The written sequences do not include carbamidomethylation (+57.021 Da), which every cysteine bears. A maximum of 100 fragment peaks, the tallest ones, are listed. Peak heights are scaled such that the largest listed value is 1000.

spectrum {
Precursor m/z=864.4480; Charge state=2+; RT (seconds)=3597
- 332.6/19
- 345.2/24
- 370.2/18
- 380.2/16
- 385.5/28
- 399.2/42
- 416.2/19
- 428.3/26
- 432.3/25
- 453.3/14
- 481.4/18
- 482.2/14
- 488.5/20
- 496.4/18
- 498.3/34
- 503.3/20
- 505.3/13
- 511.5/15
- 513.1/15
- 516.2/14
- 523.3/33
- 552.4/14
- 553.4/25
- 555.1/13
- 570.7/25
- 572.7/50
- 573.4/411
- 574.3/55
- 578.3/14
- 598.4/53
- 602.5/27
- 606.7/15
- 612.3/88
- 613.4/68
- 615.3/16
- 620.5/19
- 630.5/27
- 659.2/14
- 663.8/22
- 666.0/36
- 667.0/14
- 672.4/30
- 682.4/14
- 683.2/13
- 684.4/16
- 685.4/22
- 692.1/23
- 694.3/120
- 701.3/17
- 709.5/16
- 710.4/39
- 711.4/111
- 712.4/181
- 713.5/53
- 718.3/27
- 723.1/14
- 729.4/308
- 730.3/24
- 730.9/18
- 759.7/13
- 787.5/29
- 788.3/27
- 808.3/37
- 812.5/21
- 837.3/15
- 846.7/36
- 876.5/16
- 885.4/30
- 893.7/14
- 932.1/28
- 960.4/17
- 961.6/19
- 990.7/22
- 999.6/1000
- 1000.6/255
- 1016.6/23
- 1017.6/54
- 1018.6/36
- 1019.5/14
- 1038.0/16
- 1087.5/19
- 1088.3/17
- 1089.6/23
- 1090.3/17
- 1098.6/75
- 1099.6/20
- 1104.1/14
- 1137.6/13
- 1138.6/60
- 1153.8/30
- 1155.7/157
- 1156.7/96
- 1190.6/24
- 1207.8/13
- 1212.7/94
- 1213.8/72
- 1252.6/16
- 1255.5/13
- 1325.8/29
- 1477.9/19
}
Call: AMVTLNVPDDVPLESK
Estimated confidence: firm, 99%
Modified residues: none
Monoisotopic mass: 1726.8811 Da
Share of listed intensity explained: 65%
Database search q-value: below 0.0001
Species: Cutibacterium granulosum
Measured neutral mass: 1726.881 Da
Fragment assignments: 345.2 y3-H2O+ | 498.3 b5-H2O+ | 573.4 y5+ | 574.3 y5+ iso1 | 612.3 b6-H2O+ | 630.5 b6+ | 672.4 y6+ | 711.4 b7-H2O+ | 712.4 b7-NH3+ | 713.5 b7-NH3+ iso1 | 729.4 b7+ | 730.3 b7+ iso1 | 787.5 y7+ | 885.4 y8-NH3+ | 999.6 y9+ | 1000.6 y9+ iso1 | 1098.6 y10+ | 1099.6 y10+ iso1 | 1138.6 b11-NH3+ | 1155.7 b11+ | 1156.7 b11+ iso1 | 1212.7 y11+ | 1213.8 y11+ iso1 | 1325.8 y12+

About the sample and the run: Taxon: Cutibacterium granulosum DSM 20700. Protease used: trypsin. The fragmentation method was CID, and the measurements were made on Orbitrap Fusion Lumos. Fragment m/z values are accurate only to about 0.5.